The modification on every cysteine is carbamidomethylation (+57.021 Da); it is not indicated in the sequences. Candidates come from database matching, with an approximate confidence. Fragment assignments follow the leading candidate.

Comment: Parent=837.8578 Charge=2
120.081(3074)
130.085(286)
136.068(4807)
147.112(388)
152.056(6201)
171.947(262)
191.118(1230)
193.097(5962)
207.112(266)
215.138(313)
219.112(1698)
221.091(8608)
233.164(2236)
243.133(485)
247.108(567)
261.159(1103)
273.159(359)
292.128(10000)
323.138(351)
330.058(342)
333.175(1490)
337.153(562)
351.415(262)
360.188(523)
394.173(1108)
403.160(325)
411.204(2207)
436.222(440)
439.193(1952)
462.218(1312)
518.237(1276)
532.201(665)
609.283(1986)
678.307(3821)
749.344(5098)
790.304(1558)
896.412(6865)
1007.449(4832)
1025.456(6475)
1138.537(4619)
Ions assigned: y1 = 147.112, y3 = 333.175, y4 = 462.218, y5 = 609.283, b2 = 221.091, b3 = 292.128, b4 = 439.193, y1-NH3 = 130.085, y6-H3PO4 = 678.307, y7-H3PO4 = 749.344, y8-H3PO4 = 896.412, y9-H3PO4 = 1025.456, y10-H3PO4 = 1138.537, a2 = 193.097, a4 = 411.204, int(AF-CO) = 191.118, int(IE-CO) = 215.138, int(AF) = 219.112, int(FI-CO) = 233.164, int(IE) = 243.133, int(FI) = 261.159, F immonium = 120.081
Leading candidate: GYAFIEFAS[+79.9663]FEDAK
Match probability: 0.99
Close rivals: n/a
Formula: C76H104N15O26P
Intensity explained: 74%
Cleavages seen: 7 of 13
Taxon: Homo sapiens
Measured neutral mass: 1673.701 Da
Order not fixed by the main ion series: G1-Y2, I5-S9, D12-A13

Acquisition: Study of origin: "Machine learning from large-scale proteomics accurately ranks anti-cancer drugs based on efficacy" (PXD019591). In terms of species, the sample is from Homo sapiens. The sample: material: cancer cell line. Protease: trypsin. Instrument for these spectra: Q Exactive Plus.